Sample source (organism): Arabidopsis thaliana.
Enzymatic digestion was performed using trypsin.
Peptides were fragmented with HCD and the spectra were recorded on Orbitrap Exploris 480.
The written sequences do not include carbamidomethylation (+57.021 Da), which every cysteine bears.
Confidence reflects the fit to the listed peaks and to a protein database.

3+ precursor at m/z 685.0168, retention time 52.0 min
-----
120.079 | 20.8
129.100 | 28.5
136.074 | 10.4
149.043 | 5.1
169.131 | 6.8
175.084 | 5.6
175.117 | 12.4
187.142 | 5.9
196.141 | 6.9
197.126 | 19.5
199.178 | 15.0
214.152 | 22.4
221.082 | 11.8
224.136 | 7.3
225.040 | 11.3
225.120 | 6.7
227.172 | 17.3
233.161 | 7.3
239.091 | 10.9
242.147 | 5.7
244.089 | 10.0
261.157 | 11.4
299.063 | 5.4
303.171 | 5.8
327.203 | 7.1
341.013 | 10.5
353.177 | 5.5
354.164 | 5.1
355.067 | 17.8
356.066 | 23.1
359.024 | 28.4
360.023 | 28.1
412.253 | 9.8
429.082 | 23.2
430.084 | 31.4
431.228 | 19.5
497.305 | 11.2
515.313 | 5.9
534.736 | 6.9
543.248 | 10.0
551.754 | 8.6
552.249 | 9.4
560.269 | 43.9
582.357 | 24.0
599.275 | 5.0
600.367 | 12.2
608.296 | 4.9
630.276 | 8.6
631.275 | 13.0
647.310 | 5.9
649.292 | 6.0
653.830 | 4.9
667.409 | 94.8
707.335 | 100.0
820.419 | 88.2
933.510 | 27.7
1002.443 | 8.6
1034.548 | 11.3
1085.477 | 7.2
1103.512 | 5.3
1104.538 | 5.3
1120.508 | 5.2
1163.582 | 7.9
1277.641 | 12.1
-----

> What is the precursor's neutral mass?
Evaluating 3 × (m/z − 1.00728) gives 2052.029 Da.

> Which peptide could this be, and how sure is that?
- QLENYKNETILFEQQR (very strong)

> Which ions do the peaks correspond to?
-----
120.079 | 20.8 [immonium F]
129.100 | 28.5 [?]
136.074 | 10.4 [immonium Y]
149.043 | 5.1 [?]
169.131 | 6.8 [?]
175.084 | 5.6 [?]
175.117 | 12.4 [y1]
187.142 | 5.9 [?]
196.141 | 6.9 [?]
197.126 | 19.5 [?]
199.178 | 15.0 [internal IL-CO]
214.152 | 22.4 [a2]
221.082 | 11.8 [?]
224.136 | 7.3 [b2-H2O]
225.040 | 11.3 [?]
225.120 | 6.7 [b2-NH3]
227.172 | 17.3 [internal IL]
233.161 | 7.3 [internal LF-CO]
239.091 | 10.9 [?]
242.147 | 5.7 [b2]
244.089 | 10.0 [internal EN]
261.157 | 11.4 [internal LF]
299.063 | 5.4 [?]
303.171 | 5.8 [y2]
327.203 | 7.1 [?]
341.013 | 10.5 [?]
353.177 | 5.5 [b3-H2O]
354.164 | 5.1 [b3-NH3]
355.067 | 17.8 [?]
356.066 | 23.1 [?]
359.024 | 28.4 [?]
360.023 | 28.1 [?]
412.253 | 9.8 [?]
429.082 | 23.2 [?]
430.084 | 31.4 [?]
431.228 | 19.5 [y3]
497.305 | 11.2 [?]
515.313 | 5.9 [?]
534.736 | 6.9 [?]
543.248 | 10.0 [y4-NH3]
551.754 | 8.6 [b9-H2O++]
552.249 | 9.4 [b9-NH3++]
560.269 | 43.9 [y4]
582.357 | 24.0 [?]
599.275 | 5.0 [?]
600.367 | 12.2 [?]
608.296 | 4.9 [b10-H2O++]
630.276 | 8.6 [b5-H2O]
631.275 | 13.0 [?]
647.310 | 5.9 [?]
649.292 | 6.0 [?]
653.830 | 4.9 [?]
667.409 | 94.8 [?]
707.335 | 100.0 [y5]
820.419 | 88.2 [y6]
933.510 | 27.7 [y7]
1002.443 | 8.6 [b8-NH3]
1034.548 | 11.3 [y8]
1085.477 | 7.2 [?]
1103.512 | 5.3 [?]
1104.538 | 5.3 [?]
1120.508 | 5.2 [b9]
1163.582 | 7.9 [y9]
1277.641 | 12.1 [y10]
-----

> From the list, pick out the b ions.
b2 and b9.

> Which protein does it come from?
ATP synthase subunit b, chloroplastic (atpF, P56759), residues 120 to 135.